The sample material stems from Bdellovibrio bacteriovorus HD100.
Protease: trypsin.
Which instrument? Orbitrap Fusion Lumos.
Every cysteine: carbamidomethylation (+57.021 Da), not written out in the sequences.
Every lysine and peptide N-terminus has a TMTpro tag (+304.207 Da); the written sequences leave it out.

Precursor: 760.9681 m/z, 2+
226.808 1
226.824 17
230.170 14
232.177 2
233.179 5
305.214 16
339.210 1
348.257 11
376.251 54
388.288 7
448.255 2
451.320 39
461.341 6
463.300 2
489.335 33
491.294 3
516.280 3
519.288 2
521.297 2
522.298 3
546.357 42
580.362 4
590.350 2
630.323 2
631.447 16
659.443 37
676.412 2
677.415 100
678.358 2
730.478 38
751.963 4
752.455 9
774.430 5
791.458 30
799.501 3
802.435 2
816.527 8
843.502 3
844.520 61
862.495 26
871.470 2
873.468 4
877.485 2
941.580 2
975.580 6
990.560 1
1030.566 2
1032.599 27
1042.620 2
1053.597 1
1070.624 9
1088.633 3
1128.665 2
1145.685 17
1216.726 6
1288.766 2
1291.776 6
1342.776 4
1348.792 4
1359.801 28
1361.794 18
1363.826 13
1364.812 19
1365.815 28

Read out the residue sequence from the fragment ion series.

The neutral mass is 1519.922 Da for the 2+ precursor at m/z 760.9681.

y series, read from the C-terminus, starting from water plus a proton (19.018):
y1 451.320: +432.302 = K(+304.21)
y2 580.362: +129.042 = E
y3 677.415: +97.053 = P
y4 791.458: +114.043 = N
y5 862.495: +71.037 = A
y6 975.580: +113.085 = L/I
y7 1032.599: +57.019 = G
y8 1145.685: +113.086 = L/I
Delta mass, final y ion to intact peptide (MH+): 375.24 = A with the terminal +304.21

Stepping through the b ions from the N-terminus, beginning from a proton (1.007):
b1 376.251: +375.244 = A with the terminal +304.21
b2 489.335: +113.084 = L/I
b3 546.357: +57.022 = G
b4 659.443: +113.086 = L/I
b5 730.478: +71.035 = A
b6 844.520: +114.042 = N
b7 941.580: +97.060 = P
b8 1070.624: +129.044 = E
Last b -> MH+ - H2O (whole peptide): 432.29 = K(+304.21)

The sequence assigned to this spectrum is AIGIANPEK, and its computed mass is 1519.922 Da. The steps do not tell L from I, so the letters chosen there are not shown by the ladders.

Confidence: almost certain, 99%
Interpreted peaks:
y3	677.42
b6	844.52
b1	376.25
b3	546.36
y1	451.32
b5	730.48
b4	659.44
b2	489.34
y4	791.46
y7	1032.60
y5	862.50
y8	1145.69
a4	631.45
cleaved tag	305.21
a1	348.26
prec-NH3++	752.46
b8	1070.62
a6	816.53
a2	461.34
y6	975.58
y4-NH3	774.43
y2	580.36
prec-H2O++	751.96
a8	1042.62
b7	941.58
y8-NH3	1128.67
b8-NH3	1053.60